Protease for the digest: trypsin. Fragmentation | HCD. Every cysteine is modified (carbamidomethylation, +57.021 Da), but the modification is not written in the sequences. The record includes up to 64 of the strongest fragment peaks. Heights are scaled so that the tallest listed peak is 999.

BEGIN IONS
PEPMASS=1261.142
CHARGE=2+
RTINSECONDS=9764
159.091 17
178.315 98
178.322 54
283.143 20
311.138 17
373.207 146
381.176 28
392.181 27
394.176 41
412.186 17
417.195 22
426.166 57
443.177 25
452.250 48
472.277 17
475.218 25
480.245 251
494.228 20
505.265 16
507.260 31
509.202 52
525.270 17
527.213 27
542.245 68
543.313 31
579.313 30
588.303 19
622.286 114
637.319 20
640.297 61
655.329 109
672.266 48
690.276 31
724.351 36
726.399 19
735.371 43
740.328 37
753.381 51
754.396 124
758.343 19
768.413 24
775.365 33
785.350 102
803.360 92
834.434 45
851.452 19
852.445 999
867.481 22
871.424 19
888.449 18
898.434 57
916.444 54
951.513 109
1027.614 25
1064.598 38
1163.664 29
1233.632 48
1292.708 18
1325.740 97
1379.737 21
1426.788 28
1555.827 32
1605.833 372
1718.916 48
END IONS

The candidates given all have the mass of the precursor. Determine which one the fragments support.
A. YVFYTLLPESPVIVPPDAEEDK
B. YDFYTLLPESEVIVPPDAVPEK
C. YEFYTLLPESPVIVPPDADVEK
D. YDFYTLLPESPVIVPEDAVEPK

B, peptide YDFYTLLPESEVIVPPDAVPEK. In terms of matched b and y ions, the counts are 1 for A, 15 for B, 0 for C and 11 for D.

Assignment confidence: 95%
Peak labels: y3 (373.207), y4 (472.277), y5 (543.313), y8 (852.445), y9 (951.513), y10 (1064.598), y11 (1163.664), y12 (1292.708), y13 (1379.737), y15 (1605.833), y16 (1718.916), b3 (426.166), b5 (690.276), b6 (803.360), b7 (916.444), y8-H2O (834.434), y16-NH3++ (851.452), b5-H2O (672.266), b6-H2O (785.350), b7-H2O (898.434), a6 (775.365), a7 (888.449), int FY-CO (283.143), int FY (311.138), int PPDA (381.176), int FYT-H2O (394.176), int FYT (412.186), int PESE (443.177), int PPDAV (480.245), int FYTL (525.270), int DFYT (527.213), int PESEV (542.245), int PESEVI (655.329)